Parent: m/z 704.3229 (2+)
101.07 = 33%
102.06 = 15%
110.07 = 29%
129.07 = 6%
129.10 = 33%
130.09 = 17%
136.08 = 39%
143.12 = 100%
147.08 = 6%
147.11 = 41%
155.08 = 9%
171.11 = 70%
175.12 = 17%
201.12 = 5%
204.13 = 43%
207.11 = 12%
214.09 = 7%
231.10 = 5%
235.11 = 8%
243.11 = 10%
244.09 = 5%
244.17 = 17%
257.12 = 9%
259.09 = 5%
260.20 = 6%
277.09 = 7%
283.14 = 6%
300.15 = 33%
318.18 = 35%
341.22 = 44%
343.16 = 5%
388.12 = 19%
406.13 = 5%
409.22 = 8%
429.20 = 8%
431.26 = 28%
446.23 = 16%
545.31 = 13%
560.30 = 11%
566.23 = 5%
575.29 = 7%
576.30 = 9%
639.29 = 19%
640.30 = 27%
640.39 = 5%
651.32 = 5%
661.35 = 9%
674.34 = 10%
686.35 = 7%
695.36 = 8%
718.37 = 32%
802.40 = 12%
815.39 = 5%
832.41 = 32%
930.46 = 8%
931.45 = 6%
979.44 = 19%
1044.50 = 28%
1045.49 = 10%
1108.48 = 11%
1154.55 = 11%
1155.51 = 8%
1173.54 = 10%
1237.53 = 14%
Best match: AVEEM(ox)NGTELNGK [99%]
Modified residues: oxidation on M5
Molecular formula: C56H94N16O24S
Calculated mass: 1406.6348 Da
Error: -2.5 ppm
Explained intensity: 55%
Backbone bonds with an ion: 11 of 12
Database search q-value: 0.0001
Protein match: Polyadenylate-binding protein (pabpc4, Q7T3G5)
Organism: Danio rerio
Residues the ladder does not order: A1-V2
Ions assigned:
  102.06 imm. E
  129.10 y1-H2O
  130.09 y1-NH3
  143.12 a2
  147.11 y1
  171.11 b2
  204.13 y2
  231.10 internal TE
  259.09 internal EE
  277.09 internal EM(ox)
  300.15 b3
  318.18 y3
  388.12 internal EEM(ox)-H2O
  406.13 internal EEM(ox)
  429.20 b4
  431.26 y4
  560.30 y5
  661.35 y6
  718.37 y7
  815.39 y8-NH3
  832.41 y8
  979.44 y9
  1108.48 y10
  1173.54 y11-CH4SO
  1237.53 y11

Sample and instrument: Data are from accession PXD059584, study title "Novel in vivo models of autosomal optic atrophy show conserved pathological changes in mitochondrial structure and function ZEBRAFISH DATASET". In terms of species, the sample is from Danio rerio. Recorded for this sample: material: larval heads. Digestion protease: trypsin. What were the spectra measured on? Q Exactive. Where isotope peaks gave a fragment's charge, it was converted to its singly charged m/z.